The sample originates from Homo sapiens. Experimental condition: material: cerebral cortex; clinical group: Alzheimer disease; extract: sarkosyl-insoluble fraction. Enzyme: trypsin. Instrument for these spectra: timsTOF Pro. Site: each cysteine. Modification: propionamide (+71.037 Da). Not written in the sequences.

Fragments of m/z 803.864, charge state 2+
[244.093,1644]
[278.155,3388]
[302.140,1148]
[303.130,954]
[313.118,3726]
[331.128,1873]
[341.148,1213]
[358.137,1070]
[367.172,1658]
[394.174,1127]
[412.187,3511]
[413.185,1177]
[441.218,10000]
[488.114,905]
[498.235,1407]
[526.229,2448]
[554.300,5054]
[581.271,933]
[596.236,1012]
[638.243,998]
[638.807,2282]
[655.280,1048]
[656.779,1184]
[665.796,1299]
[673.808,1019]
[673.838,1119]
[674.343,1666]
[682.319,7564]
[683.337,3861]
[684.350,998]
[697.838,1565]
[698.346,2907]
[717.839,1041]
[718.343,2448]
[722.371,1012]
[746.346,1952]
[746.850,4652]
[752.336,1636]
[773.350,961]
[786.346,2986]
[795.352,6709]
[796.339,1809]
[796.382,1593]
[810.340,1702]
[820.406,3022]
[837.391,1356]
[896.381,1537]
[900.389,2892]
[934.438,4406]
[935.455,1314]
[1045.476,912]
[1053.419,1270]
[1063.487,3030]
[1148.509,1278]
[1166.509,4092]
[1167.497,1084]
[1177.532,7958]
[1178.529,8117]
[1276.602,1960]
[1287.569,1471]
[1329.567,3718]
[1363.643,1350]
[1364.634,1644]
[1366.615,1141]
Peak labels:
* 244.093 = b3
* 278.155 = y2
* 303.130 = a4
* 313.118 = b4-H2O
* 331.128 = b4
* 358.137 = int. NEN
* 412.187 = b5-H2O
* 441.218 = y3
* 526.229 = b6-H2O
* 554.300 = y4
* 638.807 = y10++
* 655.280 = b7-H2O
* 656.779 = b12-NH3++
* 673.808 = y11-NH3++
* 682.319 = y11++
* 683.337 = y5
* 717.839 = y12++
* 746.346 = y13++
* 795.352 = prec-NH3++
* 820.406 = y6
* 934.438 = y7
* 1045.476 = y8-H2O
* 1053.419 = b10
* 1063.487 = y8
* 1148.509 = b11-H2O
* 1166.509 = b11
* 1177.532 = y9
* 1178.529 = y9 iso1
* 1276.602 = y10
* 1329.567 = b12
* 1363.643 = y11
Proposed sequence: DGASVNENHEIYMK - high
Chemical formula: C67H103N19O25S
Monoisotopic mass: 1605.7093 Da
Matched intensity: 66%
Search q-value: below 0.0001
Neutral mass: 1605.713 Da
Termini: one end was not made by the enzyme
Residues whose order the peaks leave open: M13-K14